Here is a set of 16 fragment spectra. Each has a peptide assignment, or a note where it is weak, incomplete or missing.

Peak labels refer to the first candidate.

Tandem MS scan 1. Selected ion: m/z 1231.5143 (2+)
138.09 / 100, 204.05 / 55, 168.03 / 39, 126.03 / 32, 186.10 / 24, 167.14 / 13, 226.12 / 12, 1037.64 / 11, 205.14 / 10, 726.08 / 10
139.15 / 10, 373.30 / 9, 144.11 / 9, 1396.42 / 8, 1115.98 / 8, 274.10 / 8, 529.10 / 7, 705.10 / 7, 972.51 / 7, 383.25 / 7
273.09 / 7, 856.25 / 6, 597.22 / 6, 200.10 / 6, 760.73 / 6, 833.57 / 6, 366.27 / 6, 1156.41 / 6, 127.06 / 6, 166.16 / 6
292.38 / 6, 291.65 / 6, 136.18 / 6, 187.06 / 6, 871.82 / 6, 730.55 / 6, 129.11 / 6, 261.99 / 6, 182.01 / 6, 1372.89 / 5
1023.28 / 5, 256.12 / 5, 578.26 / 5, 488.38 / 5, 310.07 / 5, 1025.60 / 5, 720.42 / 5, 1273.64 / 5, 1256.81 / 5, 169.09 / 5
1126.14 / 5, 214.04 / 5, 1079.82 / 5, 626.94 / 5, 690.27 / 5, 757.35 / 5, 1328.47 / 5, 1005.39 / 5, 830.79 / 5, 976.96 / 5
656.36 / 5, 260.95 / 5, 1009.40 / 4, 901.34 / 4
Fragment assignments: no assignments
Matches: none found

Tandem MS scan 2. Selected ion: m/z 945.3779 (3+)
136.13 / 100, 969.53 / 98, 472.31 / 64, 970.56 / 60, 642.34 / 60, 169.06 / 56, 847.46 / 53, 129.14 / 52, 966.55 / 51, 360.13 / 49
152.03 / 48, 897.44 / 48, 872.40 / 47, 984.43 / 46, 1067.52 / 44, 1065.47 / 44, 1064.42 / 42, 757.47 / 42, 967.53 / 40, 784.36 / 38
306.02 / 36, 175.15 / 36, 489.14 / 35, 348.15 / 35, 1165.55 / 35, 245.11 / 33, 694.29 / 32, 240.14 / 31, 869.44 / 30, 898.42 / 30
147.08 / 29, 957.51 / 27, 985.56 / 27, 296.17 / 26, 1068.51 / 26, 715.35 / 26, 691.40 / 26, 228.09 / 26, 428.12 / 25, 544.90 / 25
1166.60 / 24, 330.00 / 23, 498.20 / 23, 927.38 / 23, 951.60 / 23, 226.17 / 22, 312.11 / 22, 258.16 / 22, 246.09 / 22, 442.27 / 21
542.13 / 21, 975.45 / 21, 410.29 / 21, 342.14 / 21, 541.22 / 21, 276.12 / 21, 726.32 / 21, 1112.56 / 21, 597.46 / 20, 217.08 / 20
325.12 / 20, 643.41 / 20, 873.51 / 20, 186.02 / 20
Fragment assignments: no assignments
Matches: not identified

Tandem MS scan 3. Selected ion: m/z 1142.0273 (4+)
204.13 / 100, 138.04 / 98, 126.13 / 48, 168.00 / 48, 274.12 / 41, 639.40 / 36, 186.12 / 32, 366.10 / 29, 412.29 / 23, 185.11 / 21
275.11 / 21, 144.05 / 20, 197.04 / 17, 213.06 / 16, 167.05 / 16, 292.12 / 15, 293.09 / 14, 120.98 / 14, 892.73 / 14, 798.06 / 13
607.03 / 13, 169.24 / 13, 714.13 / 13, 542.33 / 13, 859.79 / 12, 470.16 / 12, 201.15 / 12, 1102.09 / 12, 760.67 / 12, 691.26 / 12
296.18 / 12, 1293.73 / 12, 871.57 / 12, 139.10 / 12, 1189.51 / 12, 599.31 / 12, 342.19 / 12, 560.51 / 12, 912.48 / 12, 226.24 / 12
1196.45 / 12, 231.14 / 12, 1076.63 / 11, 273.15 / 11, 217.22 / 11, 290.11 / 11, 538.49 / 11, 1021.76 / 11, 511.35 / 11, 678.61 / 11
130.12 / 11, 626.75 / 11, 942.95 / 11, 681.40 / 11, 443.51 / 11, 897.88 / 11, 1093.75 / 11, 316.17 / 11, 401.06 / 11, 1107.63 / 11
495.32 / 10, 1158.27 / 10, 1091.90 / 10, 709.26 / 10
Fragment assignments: no assignments
Matches: no peptide assigned

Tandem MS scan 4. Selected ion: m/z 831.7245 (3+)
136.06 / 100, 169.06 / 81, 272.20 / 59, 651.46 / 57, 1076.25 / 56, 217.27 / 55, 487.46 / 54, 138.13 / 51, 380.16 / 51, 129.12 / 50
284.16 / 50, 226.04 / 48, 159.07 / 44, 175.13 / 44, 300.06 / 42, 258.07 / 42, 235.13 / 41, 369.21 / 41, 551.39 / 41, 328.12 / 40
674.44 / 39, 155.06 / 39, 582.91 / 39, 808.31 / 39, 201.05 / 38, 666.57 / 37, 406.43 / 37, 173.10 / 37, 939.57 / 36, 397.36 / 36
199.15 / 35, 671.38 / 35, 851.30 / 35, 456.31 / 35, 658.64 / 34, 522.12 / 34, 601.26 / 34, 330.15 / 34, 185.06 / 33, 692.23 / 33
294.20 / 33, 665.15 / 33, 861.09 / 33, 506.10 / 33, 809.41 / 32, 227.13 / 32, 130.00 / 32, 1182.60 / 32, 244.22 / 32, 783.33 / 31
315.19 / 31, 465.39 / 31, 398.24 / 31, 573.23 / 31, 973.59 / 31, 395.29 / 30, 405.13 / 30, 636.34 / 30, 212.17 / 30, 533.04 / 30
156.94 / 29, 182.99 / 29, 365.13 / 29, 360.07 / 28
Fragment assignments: no assignments
Matches: no peptide assigned

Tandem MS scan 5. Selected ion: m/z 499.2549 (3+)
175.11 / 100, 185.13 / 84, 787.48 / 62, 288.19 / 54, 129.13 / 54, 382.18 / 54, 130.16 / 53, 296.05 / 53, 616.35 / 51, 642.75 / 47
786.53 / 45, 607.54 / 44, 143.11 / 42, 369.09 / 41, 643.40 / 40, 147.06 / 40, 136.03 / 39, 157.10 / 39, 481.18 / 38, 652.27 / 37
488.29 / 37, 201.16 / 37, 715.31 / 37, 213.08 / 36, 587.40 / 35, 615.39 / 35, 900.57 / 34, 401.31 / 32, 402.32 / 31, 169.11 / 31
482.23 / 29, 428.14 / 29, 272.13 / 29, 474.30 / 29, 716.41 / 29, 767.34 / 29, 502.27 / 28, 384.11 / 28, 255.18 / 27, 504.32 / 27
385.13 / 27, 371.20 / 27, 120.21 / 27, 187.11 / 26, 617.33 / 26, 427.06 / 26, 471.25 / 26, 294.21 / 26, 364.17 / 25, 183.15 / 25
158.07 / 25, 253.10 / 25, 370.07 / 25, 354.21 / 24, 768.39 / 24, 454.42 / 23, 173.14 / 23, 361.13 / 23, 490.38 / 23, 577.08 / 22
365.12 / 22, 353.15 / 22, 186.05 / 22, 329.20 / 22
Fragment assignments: y1 at 175.11, y3 at 369.09, y8++ at 504.32, b2 at 185.13, b3 at 272.13, b4 at 401.31, b5 at 488.29, b6 at 616.35, a2 or y1-H2O at 157.10, b6 M+1 at 617.33
Matches:
  SPSESKHM(+15.99)LIHGR selected as M+1 (0.80)
  anything else (0.20)

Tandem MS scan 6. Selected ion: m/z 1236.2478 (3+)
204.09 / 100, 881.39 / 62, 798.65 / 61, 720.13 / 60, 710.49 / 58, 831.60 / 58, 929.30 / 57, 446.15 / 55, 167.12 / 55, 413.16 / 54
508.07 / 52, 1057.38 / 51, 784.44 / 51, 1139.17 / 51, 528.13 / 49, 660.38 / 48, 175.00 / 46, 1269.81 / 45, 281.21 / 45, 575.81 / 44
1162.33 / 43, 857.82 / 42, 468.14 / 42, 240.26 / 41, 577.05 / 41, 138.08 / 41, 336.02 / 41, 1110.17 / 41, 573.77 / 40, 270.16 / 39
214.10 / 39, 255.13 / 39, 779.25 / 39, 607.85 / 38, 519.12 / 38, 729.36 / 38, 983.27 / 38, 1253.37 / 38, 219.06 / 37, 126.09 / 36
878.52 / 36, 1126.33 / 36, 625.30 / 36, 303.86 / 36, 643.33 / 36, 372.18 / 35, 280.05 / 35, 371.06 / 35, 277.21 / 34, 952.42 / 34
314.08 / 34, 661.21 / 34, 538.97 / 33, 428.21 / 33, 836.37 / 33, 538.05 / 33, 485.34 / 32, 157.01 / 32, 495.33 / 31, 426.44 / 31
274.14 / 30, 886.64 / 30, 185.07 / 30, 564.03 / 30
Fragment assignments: no assignments
Matches: unknown

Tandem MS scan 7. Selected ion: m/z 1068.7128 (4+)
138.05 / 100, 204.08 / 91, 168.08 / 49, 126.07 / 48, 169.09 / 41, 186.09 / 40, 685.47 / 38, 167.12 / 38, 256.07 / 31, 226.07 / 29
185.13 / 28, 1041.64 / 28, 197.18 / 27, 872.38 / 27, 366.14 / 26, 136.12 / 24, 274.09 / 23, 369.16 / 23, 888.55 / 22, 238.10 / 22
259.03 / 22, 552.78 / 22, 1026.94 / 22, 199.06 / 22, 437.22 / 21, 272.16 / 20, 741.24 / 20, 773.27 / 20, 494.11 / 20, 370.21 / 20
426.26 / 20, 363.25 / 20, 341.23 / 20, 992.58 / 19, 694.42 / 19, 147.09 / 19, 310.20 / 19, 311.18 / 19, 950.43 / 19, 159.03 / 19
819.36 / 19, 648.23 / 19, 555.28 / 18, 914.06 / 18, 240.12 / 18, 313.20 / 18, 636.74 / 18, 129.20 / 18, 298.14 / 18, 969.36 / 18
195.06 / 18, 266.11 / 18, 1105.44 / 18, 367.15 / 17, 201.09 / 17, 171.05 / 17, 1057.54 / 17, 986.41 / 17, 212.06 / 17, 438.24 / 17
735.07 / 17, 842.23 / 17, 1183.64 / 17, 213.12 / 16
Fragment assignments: no assignments
Matches: no reliable match

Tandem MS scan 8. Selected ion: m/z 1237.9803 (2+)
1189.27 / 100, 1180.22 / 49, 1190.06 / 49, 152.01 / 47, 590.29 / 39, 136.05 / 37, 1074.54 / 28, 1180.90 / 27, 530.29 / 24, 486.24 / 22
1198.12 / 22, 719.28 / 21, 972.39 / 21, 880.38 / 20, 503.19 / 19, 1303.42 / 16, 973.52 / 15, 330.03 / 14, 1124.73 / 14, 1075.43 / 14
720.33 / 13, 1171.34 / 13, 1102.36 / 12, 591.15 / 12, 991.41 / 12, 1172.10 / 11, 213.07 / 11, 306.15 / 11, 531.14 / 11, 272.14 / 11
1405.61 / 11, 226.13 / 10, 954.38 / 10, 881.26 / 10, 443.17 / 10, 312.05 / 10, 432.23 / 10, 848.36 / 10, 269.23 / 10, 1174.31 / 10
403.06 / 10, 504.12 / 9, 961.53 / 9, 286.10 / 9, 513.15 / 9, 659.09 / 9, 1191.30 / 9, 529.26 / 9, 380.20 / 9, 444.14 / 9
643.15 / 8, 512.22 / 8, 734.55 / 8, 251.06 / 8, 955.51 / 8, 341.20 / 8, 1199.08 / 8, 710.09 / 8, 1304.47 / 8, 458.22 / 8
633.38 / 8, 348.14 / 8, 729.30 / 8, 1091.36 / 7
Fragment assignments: no assignments
Matches: unknown

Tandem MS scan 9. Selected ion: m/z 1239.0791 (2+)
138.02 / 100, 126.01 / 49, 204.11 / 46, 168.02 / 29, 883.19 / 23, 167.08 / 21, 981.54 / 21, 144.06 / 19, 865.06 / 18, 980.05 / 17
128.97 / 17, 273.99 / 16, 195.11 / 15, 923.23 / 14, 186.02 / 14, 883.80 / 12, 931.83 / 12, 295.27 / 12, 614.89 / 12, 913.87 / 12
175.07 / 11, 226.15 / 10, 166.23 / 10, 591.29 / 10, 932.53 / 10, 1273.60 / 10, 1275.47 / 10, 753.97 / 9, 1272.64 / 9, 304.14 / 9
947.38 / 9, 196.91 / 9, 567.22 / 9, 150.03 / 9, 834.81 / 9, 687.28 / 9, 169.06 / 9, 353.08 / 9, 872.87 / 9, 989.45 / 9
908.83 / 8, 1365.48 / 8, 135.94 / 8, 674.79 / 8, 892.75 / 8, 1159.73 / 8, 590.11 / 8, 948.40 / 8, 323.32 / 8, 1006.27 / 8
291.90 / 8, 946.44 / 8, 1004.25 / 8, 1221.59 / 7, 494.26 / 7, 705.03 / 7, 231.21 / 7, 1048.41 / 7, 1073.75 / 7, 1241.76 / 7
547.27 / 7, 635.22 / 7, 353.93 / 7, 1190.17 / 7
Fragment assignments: no assignments
Matches: unidentified

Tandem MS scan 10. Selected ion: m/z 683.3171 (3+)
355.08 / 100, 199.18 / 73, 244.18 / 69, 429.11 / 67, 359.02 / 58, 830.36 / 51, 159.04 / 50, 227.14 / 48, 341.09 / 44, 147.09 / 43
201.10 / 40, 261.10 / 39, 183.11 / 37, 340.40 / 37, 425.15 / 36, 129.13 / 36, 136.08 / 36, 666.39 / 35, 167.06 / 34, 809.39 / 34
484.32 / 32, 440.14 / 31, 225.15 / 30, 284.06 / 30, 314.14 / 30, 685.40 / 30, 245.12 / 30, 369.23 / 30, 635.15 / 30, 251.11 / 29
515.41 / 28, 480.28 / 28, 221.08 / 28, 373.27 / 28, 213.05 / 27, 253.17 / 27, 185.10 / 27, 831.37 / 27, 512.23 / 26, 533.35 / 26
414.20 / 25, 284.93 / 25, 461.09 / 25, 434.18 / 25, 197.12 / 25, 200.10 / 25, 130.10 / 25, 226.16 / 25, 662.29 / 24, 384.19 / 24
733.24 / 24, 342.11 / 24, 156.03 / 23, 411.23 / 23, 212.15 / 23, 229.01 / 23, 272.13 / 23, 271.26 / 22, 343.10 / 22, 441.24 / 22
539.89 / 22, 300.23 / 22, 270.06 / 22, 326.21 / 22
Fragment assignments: no assignments
Matches: not identified

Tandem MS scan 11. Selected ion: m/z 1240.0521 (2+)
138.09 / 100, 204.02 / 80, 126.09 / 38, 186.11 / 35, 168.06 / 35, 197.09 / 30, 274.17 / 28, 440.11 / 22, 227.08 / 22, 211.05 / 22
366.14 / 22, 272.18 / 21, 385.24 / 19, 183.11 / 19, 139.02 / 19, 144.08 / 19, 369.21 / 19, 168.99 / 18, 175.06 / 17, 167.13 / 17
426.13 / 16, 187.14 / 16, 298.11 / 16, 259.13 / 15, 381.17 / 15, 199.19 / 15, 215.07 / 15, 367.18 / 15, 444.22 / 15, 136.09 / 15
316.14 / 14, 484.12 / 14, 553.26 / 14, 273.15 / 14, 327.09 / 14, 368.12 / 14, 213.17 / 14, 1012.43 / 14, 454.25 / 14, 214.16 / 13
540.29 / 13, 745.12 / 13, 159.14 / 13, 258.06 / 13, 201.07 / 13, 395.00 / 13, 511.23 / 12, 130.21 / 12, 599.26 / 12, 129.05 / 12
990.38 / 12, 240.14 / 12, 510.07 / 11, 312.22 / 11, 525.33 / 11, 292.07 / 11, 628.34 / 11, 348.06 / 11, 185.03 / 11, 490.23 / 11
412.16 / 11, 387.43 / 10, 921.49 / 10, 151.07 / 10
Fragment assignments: no assignments
Matches: unknown

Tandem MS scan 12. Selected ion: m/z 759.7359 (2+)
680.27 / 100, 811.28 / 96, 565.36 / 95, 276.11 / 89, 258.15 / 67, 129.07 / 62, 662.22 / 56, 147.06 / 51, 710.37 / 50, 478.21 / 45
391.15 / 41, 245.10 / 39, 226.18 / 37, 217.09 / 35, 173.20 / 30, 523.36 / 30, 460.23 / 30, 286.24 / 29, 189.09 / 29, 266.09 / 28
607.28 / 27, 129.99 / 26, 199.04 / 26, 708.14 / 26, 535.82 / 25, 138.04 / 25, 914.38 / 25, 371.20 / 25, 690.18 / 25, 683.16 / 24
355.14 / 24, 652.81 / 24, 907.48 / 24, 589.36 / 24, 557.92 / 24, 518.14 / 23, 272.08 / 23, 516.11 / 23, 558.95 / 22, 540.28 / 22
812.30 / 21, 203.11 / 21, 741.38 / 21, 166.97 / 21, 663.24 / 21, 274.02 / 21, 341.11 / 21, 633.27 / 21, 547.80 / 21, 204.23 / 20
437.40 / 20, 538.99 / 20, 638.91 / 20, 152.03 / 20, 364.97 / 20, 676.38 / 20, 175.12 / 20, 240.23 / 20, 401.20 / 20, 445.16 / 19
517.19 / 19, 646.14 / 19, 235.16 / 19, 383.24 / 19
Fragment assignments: y1 at 189.09, y2 at 276.11, y3 at 391.15, y4 at 478.21, y6-H3PO4 at 662.22, precursor-H3PO4++ at 710.37, y6-H3PO4 M+1 at 663.24
Matches:
  YNGEQS(+79.97)DS(+79.97)SDSK(+42.01) (0.45)
  Y(+79.97)NGEQS(+79.97)DSSDSK(+42.01) (0.30)
  YNGEQS(+79.97)DSS(+79.97)DSK(+42.01) (0.10)
  anything else (0.15)
Same sequence; the site is what is uncertain.

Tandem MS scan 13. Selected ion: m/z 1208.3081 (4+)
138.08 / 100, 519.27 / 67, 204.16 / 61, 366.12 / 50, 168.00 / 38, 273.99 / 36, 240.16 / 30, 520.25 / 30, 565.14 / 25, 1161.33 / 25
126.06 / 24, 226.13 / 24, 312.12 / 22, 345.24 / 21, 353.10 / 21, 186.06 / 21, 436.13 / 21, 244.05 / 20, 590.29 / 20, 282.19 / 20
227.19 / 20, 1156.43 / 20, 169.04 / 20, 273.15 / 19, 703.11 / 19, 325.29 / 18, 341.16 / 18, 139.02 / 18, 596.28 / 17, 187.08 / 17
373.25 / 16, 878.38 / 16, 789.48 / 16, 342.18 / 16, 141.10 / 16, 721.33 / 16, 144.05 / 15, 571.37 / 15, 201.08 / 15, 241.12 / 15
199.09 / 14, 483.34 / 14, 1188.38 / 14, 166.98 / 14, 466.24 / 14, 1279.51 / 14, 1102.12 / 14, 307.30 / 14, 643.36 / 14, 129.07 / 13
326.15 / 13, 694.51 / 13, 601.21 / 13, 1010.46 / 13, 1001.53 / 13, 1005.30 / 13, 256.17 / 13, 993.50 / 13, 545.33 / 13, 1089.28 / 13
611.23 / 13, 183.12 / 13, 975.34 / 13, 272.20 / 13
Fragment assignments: no assignments
Matches: not identified

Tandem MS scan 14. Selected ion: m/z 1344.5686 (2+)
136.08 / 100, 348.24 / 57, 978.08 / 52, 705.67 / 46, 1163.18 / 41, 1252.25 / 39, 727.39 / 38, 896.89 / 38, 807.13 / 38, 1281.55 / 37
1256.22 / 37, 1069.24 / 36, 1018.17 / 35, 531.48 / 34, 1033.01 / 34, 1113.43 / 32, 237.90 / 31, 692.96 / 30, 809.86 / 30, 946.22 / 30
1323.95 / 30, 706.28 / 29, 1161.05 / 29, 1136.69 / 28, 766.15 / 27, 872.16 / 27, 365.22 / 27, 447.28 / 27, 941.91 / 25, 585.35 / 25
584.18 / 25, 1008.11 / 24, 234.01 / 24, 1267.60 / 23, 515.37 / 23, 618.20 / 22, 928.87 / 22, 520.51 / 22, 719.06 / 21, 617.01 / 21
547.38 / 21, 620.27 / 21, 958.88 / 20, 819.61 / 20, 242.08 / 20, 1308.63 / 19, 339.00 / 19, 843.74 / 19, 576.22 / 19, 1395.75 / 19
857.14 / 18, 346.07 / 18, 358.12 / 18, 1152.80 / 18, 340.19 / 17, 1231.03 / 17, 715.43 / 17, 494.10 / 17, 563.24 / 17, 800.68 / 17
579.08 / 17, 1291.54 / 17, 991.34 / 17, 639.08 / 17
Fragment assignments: no assignments
Matches: unidentified

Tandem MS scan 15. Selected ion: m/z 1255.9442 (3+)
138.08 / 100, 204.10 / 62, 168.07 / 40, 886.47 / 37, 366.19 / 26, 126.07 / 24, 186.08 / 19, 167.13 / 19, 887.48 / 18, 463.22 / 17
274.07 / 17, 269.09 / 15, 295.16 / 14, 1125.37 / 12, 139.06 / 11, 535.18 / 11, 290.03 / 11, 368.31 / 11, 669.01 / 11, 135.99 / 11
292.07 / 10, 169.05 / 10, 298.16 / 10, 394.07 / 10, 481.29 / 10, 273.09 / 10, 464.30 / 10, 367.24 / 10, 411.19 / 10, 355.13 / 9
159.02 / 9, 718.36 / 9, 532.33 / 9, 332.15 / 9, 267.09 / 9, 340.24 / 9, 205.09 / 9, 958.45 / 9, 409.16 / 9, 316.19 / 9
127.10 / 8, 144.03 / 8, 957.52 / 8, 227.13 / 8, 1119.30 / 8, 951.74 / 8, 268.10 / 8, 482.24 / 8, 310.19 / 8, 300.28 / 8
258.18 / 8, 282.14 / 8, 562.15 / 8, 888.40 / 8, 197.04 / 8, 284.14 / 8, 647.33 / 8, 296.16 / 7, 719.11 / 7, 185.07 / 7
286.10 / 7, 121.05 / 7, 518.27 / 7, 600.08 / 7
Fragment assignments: no assignments
Matches: no reliable match

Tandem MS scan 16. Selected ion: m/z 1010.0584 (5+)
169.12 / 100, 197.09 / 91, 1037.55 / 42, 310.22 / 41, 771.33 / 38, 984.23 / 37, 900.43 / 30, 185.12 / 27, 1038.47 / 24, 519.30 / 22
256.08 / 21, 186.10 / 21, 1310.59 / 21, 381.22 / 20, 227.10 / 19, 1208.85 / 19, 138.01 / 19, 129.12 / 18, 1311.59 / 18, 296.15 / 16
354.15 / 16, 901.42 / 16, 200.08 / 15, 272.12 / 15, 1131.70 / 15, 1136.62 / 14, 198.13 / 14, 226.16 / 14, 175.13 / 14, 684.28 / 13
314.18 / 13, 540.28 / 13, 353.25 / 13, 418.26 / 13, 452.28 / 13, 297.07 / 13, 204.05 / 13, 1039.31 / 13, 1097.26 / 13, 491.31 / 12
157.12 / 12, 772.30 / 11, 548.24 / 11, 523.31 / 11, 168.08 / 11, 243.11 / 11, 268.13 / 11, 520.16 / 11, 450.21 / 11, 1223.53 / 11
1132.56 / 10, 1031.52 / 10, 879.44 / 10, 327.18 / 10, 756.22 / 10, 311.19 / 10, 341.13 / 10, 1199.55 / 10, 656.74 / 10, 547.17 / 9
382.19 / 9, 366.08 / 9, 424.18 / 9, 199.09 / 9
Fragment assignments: no assignments
Matches: unidentified

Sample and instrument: Organism of origin: Mus musculus. Spectra were acquired on Orbitrap Fusion Lumos. Fragment tolerance: 0.5 m/z.